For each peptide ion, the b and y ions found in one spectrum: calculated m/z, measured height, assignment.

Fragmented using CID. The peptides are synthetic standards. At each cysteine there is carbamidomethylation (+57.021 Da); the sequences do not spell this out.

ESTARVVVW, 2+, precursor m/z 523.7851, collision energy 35
205.097(879) = y(1)
217.082(20) = b(2)
304.166(819) = y(2)
372.206(30) = b(7)(2+)
403.234(70) = y(3)
415.748(20) = y(7)(2+)
421.740(140) = b(8)(2+)
459.264(30) = y(8)(2+)
502.302(70) = y(4)
545.268(30) = b(5)
644.336(50) = b(6)
658.404(40) = y(5)
729.441(30) = y(6)
743.405(519) = b(7)
830.488(40) = y(7)
842.473(999) = b(8)

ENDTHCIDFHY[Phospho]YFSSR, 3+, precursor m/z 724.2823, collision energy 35
244.093(10) = b(2)
262.151(20) = y(2)
330.161(10) = y(5)(2+)
349.183(20) = y(3)
359.120(30) = b(3)
379.132(10) = b(6)(2+)
435.674(30) = b(7)(2+)
451.676(30) = y(6)(2+)
460.167(30) = b(4)
493.188(20) = b(8)(2+)
496.251(70) = y(4)
520.205(130) = y(7)(2+)
593.740(999) = y(8)(2+)
597.226(30) = b(5)
635.251(80) = b(10)(2+)
651.253(210) = y(9)(2+)
659.315(60) = y(5)
707.795(270) = y(10)(2+)
757.257(40) = b(6)
787.810(240) = y(11)(2+)
838.298(40) = b(12)(2+)
856.340(160) = y(12)(2+)
870.341(20) = b(7)
902.344(350) = y(6)
906.864(60) = y(13)(2+)
911.832(30) = b(13)(2+)
955.348(40) = b(14)(2+)
964.377(80) = y(14)(2+)
985.368(220) = b(8)
998.864(40) = b(15)(2+)
1021.399(30) = y(15)(2+)
1039.403(30) = y(7)
1132.436(30) = b(9)
1186.472(30) = y(8)
1301.499(30) = y(9)

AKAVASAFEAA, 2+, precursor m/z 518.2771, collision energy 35
161.092(50) = y(2)
200.139(10) = b(2)
271.176(40) = b(3)
290.135(50) = y(3)
300.179(10) = b(7)(2+)
370.245(40) = b(4)
373.713(40) = b(8)(2+)
437.203(110) = y(4)
438.235(310) = b(9)(2+)
441.282(320) = b(5)
473.753(999) = b(10)(2+)
482.759(160) = y(10)(2+)
508.240(180) = y(5)
528.314(70) = b(6)
595.272(180) = y(6)
599.351(180) = b(7)
666.309(50) = y(7)
746.420(180) = b(8)
765.378(70) = y(8)
875.462(280) = b(9)
946.499(30) = b(10)

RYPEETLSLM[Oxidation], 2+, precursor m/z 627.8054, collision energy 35
279.137(250) = y(2)
320.172(150) = b(2)
366.169(400) = y(3)
445.224(20) = b(7)(2+)
479.253(280) = y(4)
488.740(50) = b(8)(2+)
545.282(140) = b(9)(2+)
546.267(110) = b(4)
580.301(160) = y(5)
675.310(220) = b(5)
709.344(50) = y(6)
776.357(170) = b(6)
889.441(859) = b(7)
935.439(170) = y(8)
976.473(430) = b(8)
1089.557(999) = b(9)

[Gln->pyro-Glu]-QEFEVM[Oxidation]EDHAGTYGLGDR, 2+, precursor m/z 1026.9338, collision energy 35
347.167(70) = y(3)
388.150(120) = b(3)
455.225(10) = y(9)(2+)
460.251(70) = y(4)
517.193(480) = b(4)
523.754(70) = y(10)(2+)
572.716(20) = b(9)(2+)
581.268(30) = y(11)(2+)
616.261(210) = b(5)
636.745(20) = b(11)(2+)
645.789(50) = y(12)(2+)
680.336(270) = y(6)
687.269(160) = b(12)(2+)
719.307(260) = y(13)(2+)
763.297(90) = b(6)
768.841(330) = y(14)(2+)
781.384(190) = y(7)
797.312(20) = b(14)(2+)
833.362(80) = y(15)(2+)
838.405(999) = y(8)
853.854(30) = b(15)(2+)
882.365(40) = b(16)(2+)
892.339(80) = b(7)
906.896(130) = y(16)(2+)
909.442(809) = y(9)
939.878(40) = b(17)(2+)
971.418(40) = y(17)(2+)
1007.366(30) = b(8)
1046.501(679) = y(10)
1144.425(390) = b(9)
1161.528(500) = y(11)
1215.462(340) = b(10)
1272.484(150) = b(11)
1290.571(330) = y(12)
1373.531(310) = b(12)
1437.606(200) = y(13)
1536.675(100) = y(14)
1593.616(50) = b(14)
1706.700(120) = b(15)
1763.722(20) = b(16)
1878.749(120) = b(17)

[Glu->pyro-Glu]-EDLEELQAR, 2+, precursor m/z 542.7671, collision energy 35
175.119(120) = y(1)
227.066(30) = b(2)
244.153(30) = y(4)(2+)
246.156(509) = y(2)
308.674(60) = y(5)(2+)
340.150(290) = b(3)
373.196(100) = y(6)(2+)
374.215(939) = y(3)
429.738(180) = y(7)(2+)
469.193(470) = b(4)
487.299(819) = y(4)
598.235(629) = b(5)
616.341(729) = y(5)
711.320(999) = b(6)
745.384(120) = y(6)
839.378(350) = b(7)
910.415(270) = b(8)

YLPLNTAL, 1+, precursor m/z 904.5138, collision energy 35
418.230(10) = y(4)
487.292(10) = b(4)
601.334(40) = b(5)
628.366(999) = y(6)
702.382(140) = b(6)
741.451(10) = y(7)
773.419(270) = b(7)

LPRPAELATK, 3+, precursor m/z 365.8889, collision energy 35
216.644(10) = y(4)(2+)
319.198(40) = y(3)
332.692(50) = b(6)(2+)
389.235(20) = b(7)(2+)
432.282(30) = y(4)
443.261(50) = y(8)(2+)
491.788(999) = y(9)(2+)
664.378(20) = b(6)

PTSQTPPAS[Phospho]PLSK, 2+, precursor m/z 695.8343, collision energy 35
199.108(20) = b(2)
234.145(40) = y(2)
286.140(110) = b(3)
341.662(20) = y(6)(2+)
390.189(20) = y(7)(2+)
414.198(100) = b(4)
438.715(30) = y(8)(2+)
444.282(290) = y(4)
489.239(20) = y(9)(2+)
515.246(430) = b(5)
553.268(80) = y(10)(2+)
611.280(140) = y(5)
612.299(80) = b(6)
647.308(989) = y(12)(2+)
682.317(40) = y(6)
779.370(130) = y(7)
780.389(90) = b(8)
876.423(999) = y(8)
947.387(10) = b(9)
977.470(160) = y(9)
1157.524(30) = b(11)
1192.561(80) = y(11)
1244.556(30) = b(12)

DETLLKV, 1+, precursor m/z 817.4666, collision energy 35
245.077(118) = b(2)
246.181(197) = y(2)
346.124(486) = b(3)
359.265(223) = y(3)
459.209(710) = b(4)
472.349(131) = y(4)
572.293(999) = b(5)
573.397(447) = y(5)
700.388(723) = b(6)
702.440(513) = y(6)

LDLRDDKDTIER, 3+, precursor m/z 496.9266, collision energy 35
175.119(75) = y(1)
229.118(75) = b(2)
304.162(100) = y(2)
381.211(225) = y(6)(2+)
417.246(175) = y(3)
428.730(150) = b(7)(2+)
438.725(999) = y(7)(2+)
486.243(250) = b(8)(2+)
518.293(474) = y(4)
536.767(75) = b(9)(2+)
574.289(50) = y(9)(2+)
593.309(25) = b(10)(2+)
613.330(900) = b(5)
630.831(375) = y(10)(2+)
633.320(650) = y(5)
657.830(50) = b(11)(2+)
688.344(300) = y(11)(2+)
728.357(150) = b(6)
856.452(50) = b(7)

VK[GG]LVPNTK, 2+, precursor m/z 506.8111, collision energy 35
230.132(10) = y(4)(2+)
248.160(30) = y(2)
342.214(200) = b(2)
362.203(20) = y(3)
455.298(260) = b(3)
457.277(290) = y(7)(2+)
459.256(939) = y(4)
554.366(430) = b(4)
558.325(310) = y(5)
671.409(999) = y(6)
765.462(20) = b(6)
866.509(40) = b(7)
913.547(20) = y(7)

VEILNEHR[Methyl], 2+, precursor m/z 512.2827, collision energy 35
189.135(110) = y(1)
229.118(390) = b(2)
285.143(20) = y(4)(2+)
326.194(180) = y(2)
341.685(50) = y(5)(2+)
342.202(250) = b(3)
398.227(999) = y(6)(2+)
418.219(10) = b(7)(2+)
455.286(180) = b(4)
462.749(220) = y(7)(2+)
569.329(579) = b(5)
682.363(529) = y(5)
698.372(40) = b(6)
795.447(509) = y(6)
835.431(110) = b(7)
924.490(20) = y(7)